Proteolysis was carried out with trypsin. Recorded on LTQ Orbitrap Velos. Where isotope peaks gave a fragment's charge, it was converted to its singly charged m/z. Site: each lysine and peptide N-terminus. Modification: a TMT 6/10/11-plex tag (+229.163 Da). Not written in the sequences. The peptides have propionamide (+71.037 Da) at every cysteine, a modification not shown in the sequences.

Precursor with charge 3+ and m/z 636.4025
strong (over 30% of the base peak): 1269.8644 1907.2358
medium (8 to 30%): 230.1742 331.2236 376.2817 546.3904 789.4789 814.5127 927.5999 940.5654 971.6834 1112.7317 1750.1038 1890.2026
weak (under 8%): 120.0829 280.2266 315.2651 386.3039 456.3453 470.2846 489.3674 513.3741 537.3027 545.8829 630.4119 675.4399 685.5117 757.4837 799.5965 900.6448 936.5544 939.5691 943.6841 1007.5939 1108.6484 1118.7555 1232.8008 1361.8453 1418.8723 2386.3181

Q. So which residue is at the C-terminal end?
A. Lysine, written K.

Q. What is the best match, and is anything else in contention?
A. KVITAFNEGLK - firm

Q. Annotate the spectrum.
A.
y1	376.2817
y2	489.3674
y3	546.3904
y4	675.4399
y5	789.4789
y6	936.5544
y7	1007.5939
y8	1108.6484
b3	799.5965
b4	900.6448
b5	971.6834
b6	1118.7555
b7	1232.8008
b8	1361.8453
b9	1418.8723
a5	943.6841
p-18^3+	630.4119
p	1907.2358
F immonium	120.0829
tag ion	230.1742

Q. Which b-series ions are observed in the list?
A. b3, b4, b5, b6, b7, b8 and b9.

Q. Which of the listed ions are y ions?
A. y1, y2, y3, y4, y5, y6, y7 and y8.

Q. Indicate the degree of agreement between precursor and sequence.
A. Since the calculated m/z is 636.4026, the error works out to -0.2 ppm.

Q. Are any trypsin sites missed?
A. The peptide has 1, after K1.